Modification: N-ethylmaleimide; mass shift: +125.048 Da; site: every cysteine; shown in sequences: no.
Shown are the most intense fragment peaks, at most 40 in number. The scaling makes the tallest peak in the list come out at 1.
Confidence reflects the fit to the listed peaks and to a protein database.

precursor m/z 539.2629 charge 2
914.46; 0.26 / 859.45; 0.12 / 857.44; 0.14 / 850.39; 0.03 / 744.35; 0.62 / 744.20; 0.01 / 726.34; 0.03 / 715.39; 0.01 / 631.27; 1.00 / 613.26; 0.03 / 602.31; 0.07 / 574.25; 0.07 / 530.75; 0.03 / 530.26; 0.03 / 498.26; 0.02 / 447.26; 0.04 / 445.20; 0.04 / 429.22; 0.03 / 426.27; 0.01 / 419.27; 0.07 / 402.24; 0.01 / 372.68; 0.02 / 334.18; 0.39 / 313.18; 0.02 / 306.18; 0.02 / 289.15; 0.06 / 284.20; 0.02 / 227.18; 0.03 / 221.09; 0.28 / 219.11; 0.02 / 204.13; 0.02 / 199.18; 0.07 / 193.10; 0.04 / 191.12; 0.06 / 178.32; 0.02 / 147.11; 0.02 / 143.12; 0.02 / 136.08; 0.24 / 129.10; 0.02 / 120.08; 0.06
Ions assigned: 147.11 y(1) +K, 204.13 y(2) +G, 445.20 y(5) +N[Ammonia-loss]GS, 574.25 y(6) +E, 631.27 y(7) +G, 744.35 y(8) +L, 372.68 y(8)++, 857.44 y(9) +L, 429.22 y(9)++, 914.46 y(10) +G, 221.09 b(2) +YG, 334.18 b(3) +L, 447.26 b(4) +L, 129.10 y(1)-H2O, 613.26 y(7)-H2O, 726.34 y(8)-H2O, 193.10 a(2), 306.18 a(3), 419.27 a(4), 530.26 precursor-H2O++, 530.75 precursor-NH3++, 199.18 LL-CO internal, 227.18 LL internal, 284.20 GLL internal, 136.08 Imm-Y
Shortlist:
1) YGLLGEN[Ammonia-loss]GSGK - 0.70
2) anything else - 0.30
Precursor neutral mass: 1076.511 Da

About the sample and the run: The study covers Yarrowia lipolytica and Rhodotorula toruloides. The sample: strain: IFO0880; material: cells; method: label-free data-dependent acquisition, Orbitrap Fusion Lumos. Peptides were produced with trypsin as the protease. Fragment ions were generated by HCD.